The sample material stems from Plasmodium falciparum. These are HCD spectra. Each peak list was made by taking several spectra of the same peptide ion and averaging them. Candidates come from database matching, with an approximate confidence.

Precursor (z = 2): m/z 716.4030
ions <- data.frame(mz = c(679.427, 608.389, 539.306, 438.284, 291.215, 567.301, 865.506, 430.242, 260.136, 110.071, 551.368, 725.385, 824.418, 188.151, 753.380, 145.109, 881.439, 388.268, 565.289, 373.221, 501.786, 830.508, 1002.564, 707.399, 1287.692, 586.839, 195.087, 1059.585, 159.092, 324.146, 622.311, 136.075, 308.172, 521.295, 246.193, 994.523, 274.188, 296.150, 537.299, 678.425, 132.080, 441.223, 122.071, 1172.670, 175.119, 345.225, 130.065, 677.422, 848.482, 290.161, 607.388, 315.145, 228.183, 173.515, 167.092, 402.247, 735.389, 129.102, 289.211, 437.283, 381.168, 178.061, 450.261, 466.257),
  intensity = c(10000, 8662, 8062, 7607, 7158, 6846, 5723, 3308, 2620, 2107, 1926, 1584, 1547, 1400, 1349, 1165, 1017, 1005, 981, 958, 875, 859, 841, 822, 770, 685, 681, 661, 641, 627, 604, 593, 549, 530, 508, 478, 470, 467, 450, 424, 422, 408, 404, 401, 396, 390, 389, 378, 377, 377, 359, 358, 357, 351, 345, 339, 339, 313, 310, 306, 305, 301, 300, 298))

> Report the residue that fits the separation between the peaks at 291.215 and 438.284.
Observed 147.069, residue mass 147.068, matched to phenylalanine (F).

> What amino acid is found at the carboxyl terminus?
Lysine (K)

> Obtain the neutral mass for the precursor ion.
That works out to 1430.791 Da: (m/z − 1.00728) × 2.

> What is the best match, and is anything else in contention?
- [+144.1021]-DLGHWAGLFK[+144.1021], 99%

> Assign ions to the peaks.
679.427 y5, 608.389 y4, 539.306 a4, 438.284 y2, 291.215 y1, 567.301 b4, 865.506 y6, 430.242 b3, 260.136 b1, 110.071 H immonium, 551.368 y3, 725.385 a5, 824.418 b6, 753.380 b5, 145.109 whole tag, 881.439 b7, 373.221 b2, 501.786 y7(2+), 1002.564 y7, 707.399 prec-18(2+), 586.839 y9(2+), 195.087 internal-GH, 1059.585 y8, 159.092 W immonium, 324.146 internal-HW, 308.172 internal-LGH, 994.523 b8, 274.188 y1-17, 296.150 internal-HW-28, 441.223 b7(2+), 1172.670 y9, 345.225 a2, 848.482 y6-17, 315.145 internal-WAG, 167.092 internal-GH-28, 402.247 a3, 381.168 internal-GHW

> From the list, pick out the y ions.
y1, y2, y3, y4, y5, y6, y7, y8 and y9.

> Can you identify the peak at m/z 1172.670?
For m/z 1172.670, the assignment is y9: the last 9 residues (LGHWAGLFK), charge 1+.